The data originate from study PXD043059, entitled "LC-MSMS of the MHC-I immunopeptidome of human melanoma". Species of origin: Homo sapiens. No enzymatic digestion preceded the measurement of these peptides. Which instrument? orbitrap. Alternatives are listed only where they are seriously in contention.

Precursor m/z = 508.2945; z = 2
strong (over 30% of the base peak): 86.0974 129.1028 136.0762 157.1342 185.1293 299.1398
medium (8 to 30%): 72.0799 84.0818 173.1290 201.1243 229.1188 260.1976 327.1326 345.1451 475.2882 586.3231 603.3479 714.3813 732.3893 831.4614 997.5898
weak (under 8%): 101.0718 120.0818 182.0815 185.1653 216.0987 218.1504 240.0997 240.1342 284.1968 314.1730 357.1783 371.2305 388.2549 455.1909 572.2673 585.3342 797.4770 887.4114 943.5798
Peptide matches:
#1 ALVEQSQKL [99%]
Modified residues: none | Formula: C44H78N12O15 | Calculated monoisotopic mass: 1014.5710 Da | Matched intensity: 55% | Protein match: RAB6-interacting golgin (GORAB, Q5T7V8) | Position in protein: 43-51 | Species: Homo sapiens | Neutral mass: 1014.574 Da
Annotation: immonium V 72.0799 | immonium K-NH3 84.0818 | immonium L/I 86.0974 | immonium Q 101.0718 | a2 157.1342 | b2 185.1293 | internal VE-CO 201.1243 | internal QS 216.0987 | internal VE 229.1188 | y2 260.1976 | b3 284.1968 | internal VEQ 357.1783 | y3-NH3 371.2305 | y3 388.2549 | y4 475.2882 | y5-H2O 585.3342 | y5-NH3 586.3231 | y5 603.3479 | y6-H2O 714.3813 | y6 732.3893 | y7 831.4614